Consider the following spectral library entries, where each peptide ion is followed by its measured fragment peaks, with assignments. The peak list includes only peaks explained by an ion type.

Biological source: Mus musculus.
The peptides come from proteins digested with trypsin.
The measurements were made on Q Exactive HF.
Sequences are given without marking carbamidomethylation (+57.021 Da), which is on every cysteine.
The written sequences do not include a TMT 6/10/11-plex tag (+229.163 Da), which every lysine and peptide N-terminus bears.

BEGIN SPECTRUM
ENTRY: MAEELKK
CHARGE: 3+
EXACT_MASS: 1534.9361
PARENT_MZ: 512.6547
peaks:
[230.170,1.000] = whole tag
[333.216,0.116] = a1
[361.211,0.158] = b1
[376.276,0.206] = y1
[423.813,0.060] = y3²⁺
[432.248,0.103] = b2
[488.333,0.063] = y4²⁺
[561.291,0.128] = b3
[588.374,0.118] = y6²⁺
[662.338,0.048] = a4
[690.336,0.197] = b4
[803.418,0.069] = b5
END SPECTRUM
Reliability: high